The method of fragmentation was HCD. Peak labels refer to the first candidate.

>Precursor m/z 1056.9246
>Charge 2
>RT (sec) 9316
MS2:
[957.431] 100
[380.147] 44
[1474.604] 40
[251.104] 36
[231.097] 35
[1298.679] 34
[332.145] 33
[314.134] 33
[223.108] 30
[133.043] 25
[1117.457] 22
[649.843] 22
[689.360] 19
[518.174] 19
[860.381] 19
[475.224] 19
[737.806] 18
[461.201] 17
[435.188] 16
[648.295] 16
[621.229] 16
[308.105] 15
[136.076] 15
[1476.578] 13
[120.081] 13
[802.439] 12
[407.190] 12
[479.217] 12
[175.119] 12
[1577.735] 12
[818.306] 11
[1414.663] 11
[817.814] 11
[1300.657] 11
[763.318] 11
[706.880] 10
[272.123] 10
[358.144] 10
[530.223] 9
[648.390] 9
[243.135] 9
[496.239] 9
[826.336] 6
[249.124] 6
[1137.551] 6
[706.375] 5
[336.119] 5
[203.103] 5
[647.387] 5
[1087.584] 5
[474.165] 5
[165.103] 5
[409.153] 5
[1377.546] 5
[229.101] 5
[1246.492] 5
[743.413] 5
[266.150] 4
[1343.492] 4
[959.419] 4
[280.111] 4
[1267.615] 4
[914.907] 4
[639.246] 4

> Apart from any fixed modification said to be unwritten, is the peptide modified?
Yes, it bears carbamidomethylation on C5, carbamidomethylation on C9 and deamidation on N12.

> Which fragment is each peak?
ion	m/z
y8	957.43
y12	1474.60
b2	231.10
b3	332.15
b3-H2O	314.13
immonium C(cam)	133.04
y9	1117.46
internal C(cam)PME	518.17
y7	860.38
y12²⁺	737.81
b4-H2O	461.20
y5	648.30
b5-H2O	621.23
internal FC(cam)	308.11
immonium Y	136.08
immonium F	120.08
b4	479.22
y13²⁺	817.81
y6	763.32
internal PME	358.14
y2-H2O	243.14
internal TF	249.12
a2	203.10
internal TFC(cam)	409.15
y11	1377.55
internal PM	229.10
y10	1246.49
internal FC(cam)-CO	280.11
b5	639.25

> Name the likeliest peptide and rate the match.
TETFC(cam)PMEC(cam)PPN(deam)SHYEL
Chance of being right: 0.99

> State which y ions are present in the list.
y5, y6, y7, y8, y9, y10, y11, y12 and y13.

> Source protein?
IgGFc-binding protein (FCGBP, Q9Y6R7), residues 1524 to 1540.

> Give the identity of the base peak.
At m/z 957.431 the ion is y8, which denotes the last 8 residues (PPNSHYEL), charge 1+.

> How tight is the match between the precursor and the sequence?
The theoretical value, m/z 1056.9210, yields a relative error of +3.4 ppm.